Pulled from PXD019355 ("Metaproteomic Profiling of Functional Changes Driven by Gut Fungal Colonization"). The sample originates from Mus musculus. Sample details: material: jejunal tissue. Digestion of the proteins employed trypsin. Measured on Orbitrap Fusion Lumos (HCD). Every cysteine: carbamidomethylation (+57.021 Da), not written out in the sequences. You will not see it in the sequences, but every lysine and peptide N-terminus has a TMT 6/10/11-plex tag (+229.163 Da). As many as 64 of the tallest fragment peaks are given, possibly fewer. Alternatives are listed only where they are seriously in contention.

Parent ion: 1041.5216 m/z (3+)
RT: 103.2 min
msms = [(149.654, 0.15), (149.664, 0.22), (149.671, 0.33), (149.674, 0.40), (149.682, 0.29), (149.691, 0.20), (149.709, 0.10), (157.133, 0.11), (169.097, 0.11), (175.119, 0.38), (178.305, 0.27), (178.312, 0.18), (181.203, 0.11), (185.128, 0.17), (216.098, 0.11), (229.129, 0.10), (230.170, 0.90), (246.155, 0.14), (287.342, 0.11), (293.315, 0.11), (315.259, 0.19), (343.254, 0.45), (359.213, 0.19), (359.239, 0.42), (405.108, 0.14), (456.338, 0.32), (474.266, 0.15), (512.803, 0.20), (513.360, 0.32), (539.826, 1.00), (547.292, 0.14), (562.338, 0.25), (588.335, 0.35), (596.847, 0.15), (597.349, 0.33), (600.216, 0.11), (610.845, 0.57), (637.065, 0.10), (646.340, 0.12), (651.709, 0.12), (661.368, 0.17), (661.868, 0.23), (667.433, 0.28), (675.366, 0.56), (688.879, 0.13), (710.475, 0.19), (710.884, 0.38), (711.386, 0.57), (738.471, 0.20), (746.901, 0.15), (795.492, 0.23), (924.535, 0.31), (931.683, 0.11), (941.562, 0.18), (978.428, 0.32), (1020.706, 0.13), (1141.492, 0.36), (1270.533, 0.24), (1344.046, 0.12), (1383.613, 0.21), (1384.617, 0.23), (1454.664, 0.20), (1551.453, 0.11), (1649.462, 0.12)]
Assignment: ILGPGAGEM[+15.9949]VNEAALALEYGASCEDIAR (confidence 0.90)
Formula: C130[13C]4H217N34[15N]O46S2; Precursor mass error: +5.3 ppm; Bond coverage: 16 of 27; Protein match: Dihydrolipoyl dehydrogenase, mitochondrial (Dld, O08749); Location: 455-482; Observed mass: 3121.543 Da; Cleavage: one end was not made by the enzyme; Order not fixed by the main ion series: P4-G5, M9-L15, G20-E24
Annotated peaks: tag ion 230.170 | b1 343.254 | y3 359.239 | y1 175.119 | y10 1141.492 | y9 978.428 | b2 456.338 | b3 513.360 | b8 924.535 | b5 667.433 | y11 1270.533 | b7 795.492 | y12 M+1 1384.617 | y12 1383.613 | y13 1454.664 | b6 738.471 | a1 315.259 | a6 710.475 | y4 474.266 | y2 246.155 | int CED 405.108 | int GAS 216.098 | y2-17 229.129